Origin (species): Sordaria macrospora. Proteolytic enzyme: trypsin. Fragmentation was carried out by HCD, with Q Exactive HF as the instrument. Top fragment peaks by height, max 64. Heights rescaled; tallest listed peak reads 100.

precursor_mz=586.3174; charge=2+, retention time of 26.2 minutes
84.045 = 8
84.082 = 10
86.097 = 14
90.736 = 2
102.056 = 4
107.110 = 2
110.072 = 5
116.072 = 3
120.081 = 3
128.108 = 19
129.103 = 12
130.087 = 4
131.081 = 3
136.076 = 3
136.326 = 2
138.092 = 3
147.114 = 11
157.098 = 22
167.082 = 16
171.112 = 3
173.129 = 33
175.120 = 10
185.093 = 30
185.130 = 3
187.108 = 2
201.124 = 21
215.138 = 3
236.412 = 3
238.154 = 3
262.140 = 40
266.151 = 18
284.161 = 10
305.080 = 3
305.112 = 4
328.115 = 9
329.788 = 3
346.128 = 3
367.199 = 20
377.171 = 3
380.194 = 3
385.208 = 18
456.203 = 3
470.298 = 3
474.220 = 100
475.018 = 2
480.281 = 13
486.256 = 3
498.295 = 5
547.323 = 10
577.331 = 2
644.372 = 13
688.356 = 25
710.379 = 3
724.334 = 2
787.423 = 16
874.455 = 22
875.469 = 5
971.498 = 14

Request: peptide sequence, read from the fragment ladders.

Precursor m/z 586.3174 at 2+ works out to 1170.620 Da neutral mass.

The y series is read from the C-terminus and starts from water plus a proton (19.018):
y1 147.114: +128.096 = K
y2 262.140: +115.026 = D
y3 377.171: +115.031 = D
y4 474.220: +97.049 = P
y6 688.356: +214.136 = possibly L/I + T
y7 787.423: +99.067 = V
y8 874.455: +87.032 = S
y9 971.498: +97.043 = P
From the last y ion to the whole peptide (MH+): 200.13 = possibly L/I + S, or T + V

The b ladder begins at 1.007 (a proton) and is read from the N-terminus:
b2 201.124: +200.117 = possibly L/I + S, or T + V
b4 385.208: +184.084 = possibly P + S

What the steps support is <200.117>PSV<214.136>PDDK; they leave the rest open.

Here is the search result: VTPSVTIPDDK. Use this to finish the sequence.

VT weighs 200.116, for the gap of 200.117.
TI weighs 214.132, for the gap of 214.136.
Total: 1170.613 Da calculated, 1170.620 Da from the precursor.

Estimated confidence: very strong
Peak labels: 474.220 y4, 262.140 y2, 173.129 a2, 185.093 int PS, 688.356 y6, 874.455 y8, 157.098 int PS-CO, 201.124 b2, 367.199 b4-H2O, 385.208 b4, 266.151 int PSV-H2O, 167.082 int PS-H2O, 787.423 y7, 971.498 y9, 86.097 L/I immonium, 129.103 y1-H2O, 147.114 y1, 84.082 K-NH3 immonium, 284.161 int PSV, 328.115 int PDD, 498.295 int PSVTI, 130.087 y1-NH3, 456.203 y4-H2O, 377.171 y3, 486.256 y9^2+, 215.138 int TI, 187.108 int SV